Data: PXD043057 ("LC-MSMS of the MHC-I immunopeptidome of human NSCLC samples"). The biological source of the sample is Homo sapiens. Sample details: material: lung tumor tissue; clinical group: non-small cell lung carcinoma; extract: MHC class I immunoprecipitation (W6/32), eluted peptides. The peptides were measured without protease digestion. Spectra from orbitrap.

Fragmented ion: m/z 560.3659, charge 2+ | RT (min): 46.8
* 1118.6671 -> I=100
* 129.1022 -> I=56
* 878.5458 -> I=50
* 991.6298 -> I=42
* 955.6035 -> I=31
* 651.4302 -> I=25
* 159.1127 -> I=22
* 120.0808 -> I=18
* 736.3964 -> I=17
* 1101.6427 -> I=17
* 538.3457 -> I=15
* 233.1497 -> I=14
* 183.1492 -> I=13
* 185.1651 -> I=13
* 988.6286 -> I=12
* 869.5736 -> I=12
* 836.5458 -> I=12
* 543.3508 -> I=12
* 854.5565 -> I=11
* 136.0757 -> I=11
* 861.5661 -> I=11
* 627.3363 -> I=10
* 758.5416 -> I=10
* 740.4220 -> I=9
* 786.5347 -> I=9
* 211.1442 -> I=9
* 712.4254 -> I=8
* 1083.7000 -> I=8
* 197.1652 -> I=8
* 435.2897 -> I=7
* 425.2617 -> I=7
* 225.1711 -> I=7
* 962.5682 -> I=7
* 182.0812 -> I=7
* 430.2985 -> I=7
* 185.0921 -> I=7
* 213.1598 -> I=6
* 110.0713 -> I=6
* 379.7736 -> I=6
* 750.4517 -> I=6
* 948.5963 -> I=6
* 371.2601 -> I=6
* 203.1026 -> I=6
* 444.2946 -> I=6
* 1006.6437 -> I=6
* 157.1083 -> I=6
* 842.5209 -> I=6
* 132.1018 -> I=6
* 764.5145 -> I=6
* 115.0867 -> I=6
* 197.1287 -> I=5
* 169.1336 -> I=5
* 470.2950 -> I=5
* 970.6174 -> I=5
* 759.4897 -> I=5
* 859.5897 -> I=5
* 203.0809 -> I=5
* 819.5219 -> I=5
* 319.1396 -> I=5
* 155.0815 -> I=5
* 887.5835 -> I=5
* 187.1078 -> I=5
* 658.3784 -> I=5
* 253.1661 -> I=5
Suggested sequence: KLKRFLTTL
Posterior probability: 99%
Mods: none | Formula: C53H94N14O12 | Monoisotopic mass: 1118.7176 Da | Error: -0.3 ppm | Matched intensity: 26% | Stretches of unproven order: R4-L6
What each peak is: imm F (120.0808), y(1) (132.1018), y(2) (233.1497), b(7)-H2O²⁺ (435.2897), b(7)²⁺ (444.2946), y(6) (750.4517), a(6) (758.5416), b(6) (786.5347), a(7) (859.5897), b(7)-H2O (869.5736), y(7) (878.5458), b(7) (887.5835), b(8)-H2O (970.6174), b(8) (988.6286), y(8) (991.6298)